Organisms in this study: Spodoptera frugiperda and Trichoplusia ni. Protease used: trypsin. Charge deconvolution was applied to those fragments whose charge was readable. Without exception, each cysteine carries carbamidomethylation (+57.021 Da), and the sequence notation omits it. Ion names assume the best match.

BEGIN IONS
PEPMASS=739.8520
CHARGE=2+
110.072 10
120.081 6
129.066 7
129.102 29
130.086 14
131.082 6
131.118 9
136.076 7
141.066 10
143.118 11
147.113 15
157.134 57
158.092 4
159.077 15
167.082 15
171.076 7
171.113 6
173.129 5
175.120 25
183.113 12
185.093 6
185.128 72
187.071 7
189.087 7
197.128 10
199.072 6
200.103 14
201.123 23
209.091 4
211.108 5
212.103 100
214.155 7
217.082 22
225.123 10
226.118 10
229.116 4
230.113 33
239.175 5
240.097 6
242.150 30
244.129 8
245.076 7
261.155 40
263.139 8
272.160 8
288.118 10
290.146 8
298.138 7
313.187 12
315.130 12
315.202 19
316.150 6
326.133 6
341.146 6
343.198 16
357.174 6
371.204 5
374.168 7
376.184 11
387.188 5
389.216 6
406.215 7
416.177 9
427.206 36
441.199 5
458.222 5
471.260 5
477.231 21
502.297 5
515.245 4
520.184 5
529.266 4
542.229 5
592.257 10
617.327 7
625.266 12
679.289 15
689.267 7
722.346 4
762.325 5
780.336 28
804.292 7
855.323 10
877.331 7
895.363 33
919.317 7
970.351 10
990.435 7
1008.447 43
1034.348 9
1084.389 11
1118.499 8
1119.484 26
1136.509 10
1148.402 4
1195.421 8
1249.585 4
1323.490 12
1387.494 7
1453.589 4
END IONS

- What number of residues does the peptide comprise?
  14 amino acid residues.

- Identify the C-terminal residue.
  It is lysine (K).

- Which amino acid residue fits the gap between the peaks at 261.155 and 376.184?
  The residue matching the gap of 115.029 is aspartate (D), residue mass 115.027.

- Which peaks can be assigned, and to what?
  147.113: y1, 261.155: y2, 376.184: y3, 477.231: y4, 592.257: y5, 679.289: y6, 780.336: y7, 895.363: y8, 1008.447: y9, 1136.509: y10, 1249.585: y11, 159.077: b2, 230.113: b3, 343.198: b4, 471.260: b5, 129.102: y1-H2O, 130.086: y1-NH3, 244.129: y2-NH3, 762.325: y7-H2O, 990.435: y9-H2O, 1118.499: y10-H2O, 1119.484: y10-NH3, 141.066: b2-H2O, 212.103: b3-H2O, 131.082: a2, 315.202: a4, 272.160: internal SAL, 313.187: internal ALQ, 357.174: internal QLD, 458.222: internal QLDT

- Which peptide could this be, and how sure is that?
  ASALQLDTSDTDNK - secure

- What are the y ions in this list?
  y1, y2, y3, y4, y5, y6, y7, y8, y9, y10 and y11.